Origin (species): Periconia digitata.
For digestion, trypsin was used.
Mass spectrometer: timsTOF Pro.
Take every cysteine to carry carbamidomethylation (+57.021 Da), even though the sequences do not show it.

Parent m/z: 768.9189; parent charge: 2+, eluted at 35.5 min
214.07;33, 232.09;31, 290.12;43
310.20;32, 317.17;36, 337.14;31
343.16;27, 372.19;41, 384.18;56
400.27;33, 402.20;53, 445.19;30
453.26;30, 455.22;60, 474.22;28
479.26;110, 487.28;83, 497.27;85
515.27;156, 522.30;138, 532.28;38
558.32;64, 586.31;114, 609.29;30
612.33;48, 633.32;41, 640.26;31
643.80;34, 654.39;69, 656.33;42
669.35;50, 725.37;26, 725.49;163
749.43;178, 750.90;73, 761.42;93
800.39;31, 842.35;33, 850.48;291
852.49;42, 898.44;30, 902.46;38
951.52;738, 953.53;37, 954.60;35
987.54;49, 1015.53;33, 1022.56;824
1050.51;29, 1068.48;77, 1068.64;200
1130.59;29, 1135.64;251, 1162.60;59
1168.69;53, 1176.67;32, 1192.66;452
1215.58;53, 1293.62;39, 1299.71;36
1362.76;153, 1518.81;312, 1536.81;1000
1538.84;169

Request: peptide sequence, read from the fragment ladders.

Precursor m/z = 768.9189, charge = 2+, neutral mass = 1535.823 Da.

The y series is read from the C-terminus and starts from water plus a proton (19.018):
y ion 522.30: +503.28 = unidentified residues
y ion 749.43: +227.13 = a gap that may be A + R, or L/I + N, or Q + V (this step gives no order)
y ion 850.48: +101.05 = T
y ion 951.52: +101.04 = T
y ion 1022.56: +71.04 = A
y ion 1135.64: +113.08 = L/I
y ion 1192.66: +57.02 = G
y ion 1362.76: +170.10 = a gap that may be A + V, or G + L/I (this step gives no order)
Subtracting the last y ion from MH+: 174.07 = perhaps S + S

The b-ion series, read from the N-terminus, with a start of 1.007 (one proton):
b ion 232.09: +231.08 = a gap that may be A + C(+57.02) (this step gives no order)
b ion 402.20: +170.11 = a gap that may be A + V, or G + L/I (this step gives no order)
b ion 515.27: +113.07 = L/I
b ion 586.31: +71.04 = A
b ion 902.46: +316.15 = a gap that may be C(+57.02) + R (this step gives no order)
b ion 1015.53: +113.07 = L/I
b ion 1162.60: +147.07 = F
From the final b ion to the full peptide (MH+, water subtracted): 356.22 = unidentified residues

The complement of y 1362.76 lies 57.01 from b 232.09: G
The complement of y 1192.66 lies 113.09 from b 232.09: L/I
The complement of y 749.43 lies 114.05 from b 902.46: N

From these steps alone: <gap 174.07>GLGLATTNLF<gap 356.22>. Read L as L or I.

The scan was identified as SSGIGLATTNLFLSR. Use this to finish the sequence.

SS weighs 174.064, for the gap of 174.07.
LSR weighs 356.217, for the gap of 356.22.
The whole peptide comes to 1535.831 Da, against 1535.823 measured.

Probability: 99%
Fragment ions:
m/z 232.09: b3
m/z 402.20: b5
m/z 497.27: b6-H2O
m/z 515.27: b6
m/z 522.30: y4
m/z 558.32: a7
m/z 586.31: b7
m/z 669.35: b8-H2O
m/z 749.43: y6
m/z 850.48: y7
m/z 902.46: b10
m/z 951.52: y8
m/z 987.54: a11
m/z 1015.53: b11
m/z 1022.56: y9
m/z 1135.64: y10
m/z 1162.60: b12
m/z 1192.66: y11
m/z 1362.76: y13